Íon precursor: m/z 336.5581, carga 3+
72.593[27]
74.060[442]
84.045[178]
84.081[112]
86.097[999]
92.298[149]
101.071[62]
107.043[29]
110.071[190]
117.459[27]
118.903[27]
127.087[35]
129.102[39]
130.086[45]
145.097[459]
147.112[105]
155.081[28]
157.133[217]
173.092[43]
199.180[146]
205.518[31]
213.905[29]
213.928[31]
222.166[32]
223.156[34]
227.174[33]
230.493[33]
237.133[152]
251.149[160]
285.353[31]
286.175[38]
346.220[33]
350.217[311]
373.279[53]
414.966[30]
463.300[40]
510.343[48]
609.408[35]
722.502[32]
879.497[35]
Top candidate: TALLVHLLK
Estimated confidence: secure
Elemental formula: C48H86N12O11; Calculated monoisotopic mass: 1006.6539 Da; Precursor mass error: -1.4 ppm; Neutral mass: 1006.652 Da; Order not fixed by the main ion series: T1-A2
Matched peaks: 74.060 y1^2, 84.081 imm. K-NH3, 86.097 imm. L/I, 110.071 imm. H, 129.102 y1-H2O, 130.086 y1-NH3, 145.097 a2, 147.112 y1, 155.081 b2-H2O, 173.092 b2, 199.180 internal LL-CO, 223.156 internal HL-CO, 227.174 internal LL, 237.133 internal VH, 251.149 internal HL, 286.175 b3, 350.217 internal LVH, 373.279 y3, 463.300 internal LLVH, 510.343 y4, 609.408 y5, 722.502 y6

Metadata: Digestion was done with trypsin. Note that fragmentation was by HCD.